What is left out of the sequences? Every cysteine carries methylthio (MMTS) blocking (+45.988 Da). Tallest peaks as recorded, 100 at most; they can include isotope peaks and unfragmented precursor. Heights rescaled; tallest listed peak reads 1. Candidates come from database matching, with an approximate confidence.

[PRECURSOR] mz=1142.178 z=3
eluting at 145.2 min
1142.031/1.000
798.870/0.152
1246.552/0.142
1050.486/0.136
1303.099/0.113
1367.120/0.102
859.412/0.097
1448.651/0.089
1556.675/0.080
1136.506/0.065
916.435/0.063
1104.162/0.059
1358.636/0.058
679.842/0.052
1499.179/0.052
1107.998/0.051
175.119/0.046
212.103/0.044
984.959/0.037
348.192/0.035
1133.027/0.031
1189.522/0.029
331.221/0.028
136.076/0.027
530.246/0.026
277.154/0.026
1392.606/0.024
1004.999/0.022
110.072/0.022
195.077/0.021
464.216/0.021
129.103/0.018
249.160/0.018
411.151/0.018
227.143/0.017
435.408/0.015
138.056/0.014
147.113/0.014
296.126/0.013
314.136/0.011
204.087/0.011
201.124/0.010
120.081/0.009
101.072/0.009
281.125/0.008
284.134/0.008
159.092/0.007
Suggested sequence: NPTDTYQLNYDMHNPFDICAASYRPIYR
Estimated confidence: secure, 99%
Mods: only the fixed ones
Matched intensity: 48%
Cleavages seen: 16 of 27
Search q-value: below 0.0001
Precursor neutral mass: 3423.512 Da
Order not fixed by the main ion series: P15-D17, I18-Y27
Matched peaks: y20²⁺ = 1246.552, y17²⁺ = 1050.486, y21²⁺ = 1303.099, y22²⁺ = 1367.120, y14²⁺ = 859.412, y23²⁺ = 1448.651, y25²⁺ = 1556.675, parent-NH3³⁺ = 1136.506, y15²⁺ = 916.435, y27³⁺ = 1104.162, y11²⁺ = 679.842, y24²⁺ = 1499.179, y18²⁺ = 1107.998, y1 = 175.119, b2 = 212.103, y16²⁺ = 984.959, y19²⁺ = 1189.522, imm(Y) = 136.076, internal IY = 277.154, imm(H) = 110.072, b2-NH3 = 195.077, internal IY-CO = 249.160, b4-NH3 = 411.151, b3-NH3 = 296.126, internal PTD = 314.136, imm(F) = 120.081, imm(Q) = 101.072

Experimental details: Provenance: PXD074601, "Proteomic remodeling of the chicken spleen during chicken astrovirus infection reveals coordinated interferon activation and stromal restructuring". The specimen is from Gallus gallus. Sample details: strain: specific-pathogen-free White Leghorn; material: spleen; time: 4 days post-infection. The protein sample was treated with trypsin for digestion. Source instrument: Q Exactive.